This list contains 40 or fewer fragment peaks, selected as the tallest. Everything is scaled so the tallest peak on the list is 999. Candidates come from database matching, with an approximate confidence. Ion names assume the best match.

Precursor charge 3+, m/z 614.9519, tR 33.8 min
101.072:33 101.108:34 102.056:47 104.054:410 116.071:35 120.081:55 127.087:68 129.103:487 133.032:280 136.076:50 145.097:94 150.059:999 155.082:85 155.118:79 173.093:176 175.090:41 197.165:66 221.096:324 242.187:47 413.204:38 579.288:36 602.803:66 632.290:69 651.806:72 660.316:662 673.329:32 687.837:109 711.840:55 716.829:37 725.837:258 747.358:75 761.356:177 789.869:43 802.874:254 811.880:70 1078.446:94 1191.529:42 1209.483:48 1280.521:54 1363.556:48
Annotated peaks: y1 at 150.059, y2 at 221.096, b2 at 242.187, b10++ at 602.803, b11++ at 660.316, b12++ at 725.837, b13++ at 761.356, b14++ at 811.880, b11-NH3++ at 651.806, b12-H2O++ at 716.829, b14-H2O++ at 802.874, a1 at 101.108, internal AT-CO at 145.097, internal AT-H2O at 155.082, internal AT at 173.093, Imm-Q at 101.072, Imm-E at 102.056, Imm-M at 104.054, Imm-Y at 136.076
Best candidate: KLAEQAERYDDMATAM (very likely, 90%)
Modifications: none; Monoisotopic mass: 1841.8288 Da; Precursor mass error: +2.8 ppm; Backbone bonds with an ion: 7 of 15; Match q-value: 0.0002; Residues whose order the peaks leave open: K1-L2, A3-D10

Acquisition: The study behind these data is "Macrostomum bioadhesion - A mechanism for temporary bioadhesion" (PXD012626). The biological source of the sample is Macrostomum lignano. Conditions of this sample: strain: DV1; material: tail tissue; extract: deglycosylated. Proteolytic enzyme: Lys-N. Which instrument and fragmentation? Q Exactive and HCD.